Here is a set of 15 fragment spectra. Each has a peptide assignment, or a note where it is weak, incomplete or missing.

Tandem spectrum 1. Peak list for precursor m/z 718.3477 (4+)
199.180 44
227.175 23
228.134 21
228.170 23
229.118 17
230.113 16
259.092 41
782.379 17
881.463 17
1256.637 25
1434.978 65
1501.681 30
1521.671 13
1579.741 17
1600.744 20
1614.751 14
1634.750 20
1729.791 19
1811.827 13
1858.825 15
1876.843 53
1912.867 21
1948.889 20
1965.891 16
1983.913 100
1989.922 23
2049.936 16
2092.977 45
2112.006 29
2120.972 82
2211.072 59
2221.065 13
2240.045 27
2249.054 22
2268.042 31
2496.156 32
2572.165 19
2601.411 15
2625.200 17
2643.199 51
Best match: VKATAGDTHLGGEDFDNRLVNHFVEE
Certainty: possible, 60%
Labelled peaks:
  1256.637 y10
  1876.843 y16
  1989.922 y17
  2572.165 y23
  2643.199 y24
  228.170 b2
  1614.751 b16
  2211.072 b21
  259.092 y2-H2O
  1858.825 y16-H2O
  2625.200 y24-H2O
  228.134 internal LGG
  230.113 internal TAG

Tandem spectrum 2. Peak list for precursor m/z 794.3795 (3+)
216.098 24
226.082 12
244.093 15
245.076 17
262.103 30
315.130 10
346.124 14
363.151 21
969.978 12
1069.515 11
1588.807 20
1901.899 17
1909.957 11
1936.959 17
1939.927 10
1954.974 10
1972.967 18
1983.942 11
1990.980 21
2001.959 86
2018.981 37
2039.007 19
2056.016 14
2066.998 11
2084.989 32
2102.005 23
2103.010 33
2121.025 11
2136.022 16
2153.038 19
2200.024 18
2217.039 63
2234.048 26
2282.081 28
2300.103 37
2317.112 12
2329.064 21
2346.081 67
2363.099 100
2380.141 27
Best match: QDAKEEANKAM(ox)GKKTSEGVTNE
Certainty: possible, 60%
Labelled peaks:
  262.103 y2
  363.151 y3
  2066.998 y19
  1069.515 y20^2+
  244.093 b2
  315.130 b3
  2018.981 b19
  245.076 y2-NH3
  346.124 y3-NH3
  2121.025 y20-NH3
  226.082 b2-H2O
  1901.899 b18-H2O
  1954.974 b19-CH4SO
  2001.959 b19-NH3
  2056.016 b20-CH4SO
  2102.005 b20-H2O
  2103.010 b20-NH3
  2217.039 b21-NH3
  216.098 a2
  1990.980 a19

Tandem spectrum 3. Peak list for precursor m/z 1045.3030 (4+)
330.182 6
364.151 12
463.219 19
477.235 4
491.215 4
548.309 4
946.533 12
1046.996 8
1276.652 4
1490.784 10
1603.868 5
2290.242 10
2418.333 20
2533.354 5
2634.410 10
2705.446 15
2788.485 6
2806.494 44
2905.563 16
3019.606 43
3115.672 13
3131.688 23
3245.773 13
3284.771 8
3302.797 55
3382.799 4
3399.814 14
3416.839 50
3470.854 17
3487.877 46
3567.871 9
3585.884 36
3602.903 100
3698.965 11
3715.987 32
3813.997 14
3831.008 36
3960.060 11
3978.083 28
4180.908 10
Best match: VTFDIDANGILNVTATDKSTGKANKITITNDKGRLSKEE
Certainty: confident, 99%
Labelled peaks:
  946.533 y8
  1276.652 y11
  1490.784 y13
  1603.868 y14
  2290.242 y21
  2418.333 y22
  2533.354 y23
  2634.410 y24
  2705.446 y25
  2806.494 y26
  2905.563 y27
  3019.606 y28
  3245.773 y30
  3302.797 y31
  3416.839 y32
  3487.877 y33
  3602.903 y34
  3715.987 y35
  3831.008 y36
  3978.083 y37
  463.219 b4
  2788.485 y26-H2O
  3115.672 y29-NH3
  3284.771 y31-H2O
  3470.854 y33-NH3
  3585.884 y34-NH3
  3698.965 y35-NH3
  3813.997 y36-NH3
  3960.060 y37-H2O
  330.182 b3-H2O
  364.151 internal TFD
  477.235 internal TFDI
  491.215 internal FDID

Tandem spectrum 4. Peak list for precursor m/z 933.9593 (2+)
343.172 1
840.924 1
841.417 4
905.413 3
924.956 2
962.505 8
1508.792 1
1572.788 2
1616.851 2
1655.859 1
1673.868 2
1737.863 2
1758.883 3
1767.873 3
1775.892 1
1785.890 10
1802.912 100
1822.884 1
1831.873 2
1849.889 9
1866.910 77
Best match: GERAM(ox)TKDNNLLGRFE
Certainty: probable, 90%
Labelled peaks:
  962.505 y8
  840.924 y14^2+
  343.172 b3
  905.413 b8
  1572.788 b14
  1616.851 y14-CH4SO
  841.417 b8-CH4SO
  1508.792 b14-CH4SO
  1655.859 b15-CH4SO
  924.956 parent-H2O^2+
  1866.910 parent

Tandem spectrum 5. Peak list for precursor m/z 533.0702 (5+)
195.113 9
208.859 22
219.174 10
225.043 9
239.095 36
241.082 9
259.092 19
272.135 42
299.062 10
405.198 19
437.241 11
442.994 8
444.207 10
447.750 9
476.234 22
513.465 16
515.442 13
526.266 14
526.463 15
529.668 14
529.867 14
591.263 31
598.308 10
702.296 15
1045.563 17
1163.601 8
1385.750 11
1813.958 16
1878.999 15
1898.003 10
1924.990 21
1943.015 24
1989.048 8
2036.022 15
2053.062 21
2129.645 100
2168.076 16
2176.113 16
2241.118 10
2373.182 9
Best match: RDRRIYANM(ox)FKKFAEQDAKEE
Certainty: probable, 90%
Labelled peaks:
  405.198 y3
  476.234 y4
  591.263 y5
  272.135 b2
  1045.563 b8
  1813.958 b14
  1943.015 b15
  259.092 y2-H2O
  702.296 y6-NH3
  2373.182 y19-NH3
  1878.999 b15-CH4SO
  1924.990 b15-H2O
  2053.062 b16-H2O
  2168.076 b17-H2O
  529.668 parent-NH3^5+
  444.207 internal DAKE
  529.867 parent-NH3^5+ M+1

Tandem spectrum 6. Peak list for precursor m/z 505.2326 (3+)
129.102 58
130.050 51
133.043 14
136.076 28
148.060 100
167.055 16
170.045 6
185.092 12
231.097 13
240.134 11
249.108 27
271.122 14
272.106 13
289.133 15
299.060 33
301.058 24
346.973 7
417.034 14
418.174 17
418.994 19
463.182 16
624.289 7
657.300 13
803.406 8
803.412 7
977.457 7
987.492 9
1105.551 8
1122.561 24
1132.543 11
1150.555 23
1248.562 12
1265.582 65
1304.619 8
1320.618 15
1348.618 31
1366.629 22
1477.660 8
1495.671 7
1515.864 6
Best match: C(cam)KEKEKPSYDTE
Certainty: confident, 98%
Labelled peaks:
  148.060 y1
  249.108 y2
  289.133 b2
  418.174 b3
  803.406 b6
  987.492 b8
  1150.555 b9
  1265.582 b10
  1366.629 b11
  130.050 y1-H2O
  231.097 y2-H2O
  271.122 b2-H2O
  272.106 b2-NH3
  657.300 b5-H2O
  1132.543 b9-H2O
  1248.562 b10-NH3
  624.289 b10-H2O^2+
  1348.618 b11-H2O
  133.043 a1
  1122.561 a9
  185.092 internal PS
  463.182 internal PSYD
  136.076 imm. Y

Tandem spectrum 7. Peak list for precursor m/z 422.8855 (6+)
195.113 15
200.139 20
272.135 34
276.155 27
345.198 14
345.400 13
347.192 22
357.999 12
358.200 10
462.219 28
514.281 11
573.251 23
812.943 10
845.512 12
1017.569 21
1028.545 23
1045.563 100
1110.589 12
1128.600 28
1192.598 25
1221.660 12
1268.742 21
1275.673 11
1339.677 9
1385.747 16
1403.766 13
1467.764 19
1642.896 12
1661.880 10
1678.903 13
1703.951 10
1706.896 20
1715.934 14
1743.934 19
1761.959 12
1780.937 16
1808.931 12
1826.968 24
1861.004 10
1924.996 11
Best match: RDRRIYANM(ox)FKKFAEQDAKE
Certainty: probable, 90%
Labelled peaks:
  276.155 y2
  347.192 y3
  462.219 y4
  272.135 b2
  1045.563 b8
  1192.598 b9
  1339.677 b10
  1467.764 b11
  573.251 y5-NH3
  1028.545 b8-NH3
  514.281 b8-H2O^2+
  1128.600 b9-CH4SO
  1275.673 b10-CH4SO
  1403.766 b11-CH4SO
  1924.996 b15-H2O
  1017.569 a8
  200.139 internal AK

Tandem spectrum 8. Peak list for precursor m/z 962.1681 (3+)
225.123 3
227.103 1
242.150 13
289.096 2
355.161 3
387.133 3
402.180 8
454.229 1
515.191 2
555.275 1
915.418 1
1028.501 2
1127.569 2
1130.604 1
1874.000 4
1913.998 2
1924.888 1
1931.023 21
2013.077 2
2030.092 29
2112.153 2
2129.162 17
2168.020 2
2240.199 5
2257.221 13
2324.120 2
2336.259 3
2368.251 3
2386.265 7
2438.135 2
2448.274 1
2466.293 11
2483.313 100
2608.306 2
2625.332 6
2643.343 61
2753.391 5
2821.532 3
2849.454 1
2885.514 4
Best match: IQC(cam)PEQVVGGIYGVLNRKRGHVFEE
Certainty: probable, 90%
Labelled peaks:
  1874.000 y16
  1931.023 y17
  2030.092 y18
  2129.162 y19
  2257.221 y20
  2386.265 y21
  2483.313 y22
  2643.343 y23
  242.150 b2
  402.180 b3
  1913.998 y17-NH3
  2013.077 y18-NH3
  2240.199 y20-NH3
  2368.251 y21-H2O
  2466.293 y22-NH3
  2625.332 y23-H2O
  2753.391 y24-H2O
  225.123 b2-NH3
  227.103 internal PE
  289.096 internal QC(cam)
  355.161 internal PEQ
  387.133 internal C(cam)PE
  454.229 internal PEQV
  515.191 internal QC(cam)PE

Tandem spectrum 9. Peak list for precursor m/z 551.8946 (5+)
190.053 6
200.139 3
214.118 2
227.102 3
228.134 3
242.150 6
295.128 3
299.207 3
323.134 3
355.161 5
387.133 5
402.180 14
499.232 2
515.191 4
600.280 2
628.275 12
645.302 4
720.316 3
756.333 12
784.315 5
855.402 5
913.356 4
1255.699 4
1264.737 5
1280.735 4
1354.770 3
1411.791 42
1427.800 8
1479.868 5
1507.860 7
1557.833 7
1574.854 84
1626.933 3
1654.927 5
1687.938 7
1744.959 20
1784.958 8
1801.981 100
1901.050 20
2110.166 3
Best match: IQC(cam)PEQVVGGIYGVLNRKRGHVFE
Certainty: confident, 99%
Labelled peaks:
  295.128 y2
  1255.699 y10
  1354.770 y11
  1411.791 y12
  1574.854 y13
  1687.938 y14
  1744.959 y15
  1801.981 y16
  1901.050 y17
  242.150 b2
  402.180 b3
  499.232 b4
  628.275 b5
  756.333 b6
  855.402 b7
  1557.833 y13-NH3
  1784.958 y16-NH3
  2110.166 y19-H2O
  600.280 a5
  200.139 internal QV-CO
  214.118 internal VGG
  227.102 internal PE
  228.134 internal QV
  355.161 internal PEQ
  387.133 internal C(cam)PE
  515.191 internal QC(cam)PE

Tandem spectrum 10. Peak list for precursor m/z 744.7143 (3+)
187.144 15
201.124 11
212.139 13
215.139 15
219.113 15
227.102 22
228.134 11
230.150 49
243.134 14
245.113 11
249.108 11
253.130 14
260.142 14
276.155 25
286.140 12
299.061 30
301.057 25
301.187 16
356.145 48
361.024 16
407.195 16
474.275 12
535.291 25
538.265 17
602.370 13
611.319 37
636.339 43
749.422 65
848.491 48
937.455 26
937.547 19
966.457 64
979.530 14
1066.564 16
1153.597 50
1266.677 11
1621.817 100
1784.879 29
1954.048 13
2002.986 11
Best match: TKAFYPEEISSMVLTKMKE
Certainty: confident, 99%
Labelled peaks:
  276.155 y2
  407.195 y3
  535.291 y4
  636.339 y5
  749.422 y6
  848.491 y7
  979.530 y8
  1066.564 y9
  1153.597 y10
  1266.677 y11
  1621.817 y14
  1784.879 y15
  2002.986 y17
  230.150 b2
  301.187 b3
  611.319 b5
  966.457 b8
  212.139 b2-H2O
  187.144 internal LT-CO
  201.124 internal IS
  215.139 internal LT
  219.113 internal AF
  227.102 internal PE
  243.134 internal EI
  260.142 internal KM
  356.145 internal PEE
  474.275 internal LTKM

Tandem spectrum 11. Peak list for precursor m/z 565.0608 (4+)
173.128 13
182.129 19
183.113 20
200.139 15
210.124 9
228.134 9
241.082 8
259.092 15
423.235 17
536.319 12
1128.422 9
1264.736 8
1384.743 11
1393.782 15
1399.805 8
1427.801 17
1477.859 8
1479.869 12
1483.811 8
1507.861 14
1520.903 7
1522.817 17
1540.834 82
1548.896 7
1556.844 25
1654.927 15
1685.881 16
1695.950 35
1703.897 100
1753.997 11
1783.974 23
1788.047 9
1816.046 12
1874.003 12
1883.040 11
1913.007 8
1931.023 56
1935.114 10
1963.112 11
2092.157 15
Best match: QVVGGIYGVLNRKRGHVFEE
Certainty: probable, 90%
Labelled peaks:
  1384.743 y11
  1483.811 y12
  1540.834 y13
  1703.897 y14
  1874.003 y16
  1931.023 y17
  228.134 b2
  259.092 y2-H2O
  1522.817 y13-H2O
  1685.881 y14-H2O
  1913.007 y17-H2O
  210.124 b2-H2O
  423.235 b5-H2O
  536.319 b6-H2O
  1816.046 b17-H2O
  1963.112 b18-H2O
  2092.157 b19-H2O
  200.139 a2

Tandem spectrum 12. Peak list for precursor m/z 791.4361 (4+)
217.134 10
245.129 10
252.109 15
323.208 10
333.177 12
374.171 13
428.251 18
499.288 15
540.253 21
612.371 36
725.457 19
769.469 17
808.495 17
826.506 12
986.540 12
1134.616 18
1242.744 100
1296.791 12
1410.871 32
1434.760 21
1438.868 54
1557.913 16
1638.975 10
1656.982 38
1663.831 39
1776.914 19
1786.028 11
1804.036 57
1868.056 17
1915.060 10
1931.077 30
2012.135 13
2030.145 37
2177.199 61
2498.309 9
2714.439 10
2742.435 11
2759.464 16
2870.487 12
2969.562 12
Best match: DAKIAILTC(cam)PFEPPKPKTKHKLDVTSVE
Certainty: probable, 90%
Labelled peaks:
  1804.036 y16
  2177.199 y19
  428.251 b4
  499.288 b5
  612.371 b6
  725.457 b7
  826.506 b8
  986.540 b9
  1786.028 y16-H2O
  1915.060 y17-H2O
  808.495 b8-H2O
  323.208 internal PPK
  374.171 internal PFE

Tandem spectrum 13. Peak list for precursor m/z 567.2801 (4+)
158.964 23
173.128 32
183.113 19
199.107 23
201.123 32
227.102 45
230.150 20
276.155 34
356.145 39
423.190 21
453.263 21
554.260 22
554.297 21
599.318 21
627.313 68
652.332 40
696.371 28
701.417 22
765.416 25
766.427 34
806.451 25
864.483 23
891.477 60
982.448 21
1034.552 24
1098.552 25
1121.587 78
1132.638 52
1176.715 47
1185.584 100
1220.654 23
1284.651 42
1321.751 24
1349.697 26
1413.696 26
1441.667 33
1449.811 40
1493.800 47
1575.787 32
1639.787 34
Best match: TKSFYPEEVSSM(ox)VLTKM(ox)KE
Certainty: confident, 99%
Labelled peaks:
  276.155 y2
  423.190 y3
  652.332 y5
  765.416 y6
  864.483 y7
  1098.552 y9
  1185.584 y10
  1284.651 y11
  1413.696 y12
  1639.787 y14
  230.150 b2
  627.313 b5
  982.448 b8
  701.417 y6-CH4SO
  1034.552 y9-CH4SO
  1121.587 y10-CH4SO
  1220.654 y11-CH4SO
  1349.697 y12-CH4SO
  1575.787 y14-CH4SO
  599.318 a5
  356.145 internal PEE

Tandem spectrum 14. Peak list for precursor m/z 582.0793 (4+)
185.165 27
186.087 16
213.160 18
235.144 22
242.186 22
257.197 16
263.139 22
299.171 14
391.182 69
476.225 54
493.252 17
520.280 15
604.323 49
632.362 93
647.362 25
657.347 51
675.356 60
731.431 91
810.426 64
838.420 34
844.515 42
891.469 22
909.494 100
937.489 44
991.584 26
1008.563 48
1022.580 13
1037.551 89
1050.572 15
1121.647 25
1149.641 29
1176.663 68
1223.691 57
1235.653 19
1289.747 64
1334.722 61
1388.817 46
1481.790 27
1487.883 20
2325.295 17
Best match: RGFDKAYVVLGQFLVLKKDE
Certainty: confident, 99%
Labelled peaks:
  391.182 y3
  632.362 y5
  731.431 y6
  844.515 y7
  991.584 y8
  1176.663 y10
  1289.747 y11
  1388.817 y12
  1487.883 y13
  476.225 b4
  604.323 b5
  675.356 b6
  838.420 b7
  937.489 b8
  1149.641 b10
  1334.722 b12
  1481.790 b13
  657.347 b6-H2O
  647.362 a6
  810.426 a7
  909.494 a8
  1121.647 a10
  2325.295 parent
  185.165 internal VL-CO
  186.087 internal GQ
  213.160 internal VL
  235.144 internal YV-CO
  242.186 internal LK
  257.197 internal KK
  263.139 internal YV
  299.171 internal LGQ

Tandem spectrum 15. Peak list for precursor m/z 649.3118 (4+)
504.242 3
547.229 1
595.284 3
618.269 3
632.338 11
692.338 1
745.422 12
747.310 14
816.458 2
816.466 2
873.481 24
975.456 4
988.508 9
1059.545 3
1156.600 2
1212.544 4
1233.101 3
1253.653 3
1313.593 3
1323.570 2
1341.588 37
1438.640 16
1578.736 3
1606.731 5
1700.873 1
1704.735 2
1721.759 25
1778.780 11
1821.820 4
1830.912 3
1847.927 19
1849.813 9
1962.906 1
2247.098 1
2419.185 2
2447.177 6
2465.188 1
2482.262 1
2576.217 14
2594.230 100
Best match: RTEC(cam)AEPPRDEPPADGALKRAEE
Certainty: confident, 99%
Labelled peaks:
  504.242 y4
  632.338 y5
  745.422 y6
  816.458 y7
  873.481 y8
  988.508 y9
  1059.545 y10
  1156.600 y11
  1253.653 y12
  1847.927 y17
  547.229 b4
  618.269 b5
  747.310 b6
  1212.544 b10
  1341.588 b11
  1438.640 b12
  1606.731 b14
  1721.759 b15
  1778.780 b16
  1849.813 b17
  1962.906 b18
  2247.098 b20
  2447.177 b22
  1830.912 y17-NH3
  1323.570 b11-H2O
  1704.735 b15-NH3
  1313.593 a11
  1578.736 a14
  1821.820 a17
  2419.185 a22
  2594.230 parent
  595.284 internal PPRDE
  692.338 internal PPRDEP

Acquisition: The sample comes from Homo sapiens. The study maps phosphorylation sites on recombinant human Sgk3 kinase purified from two expression hosts, insect Sf9 cells and human HEK 293T cells, to check stimulation loop, turn motif and hydrophobic motif phosphorylation. Each purified protein was digested with GluC and analysed by LC-MS/MS. Recorded for this sample: strain: HEK 293T cells (expression host); material: purified recombinant Sgk3 protein; extract: GluC digest. The enzyme used for digestion was Glu-C. Acquisition instrument: Q Exactive. Fragment peaks have been charge-reduced to 1+ wherever their charge could be determined.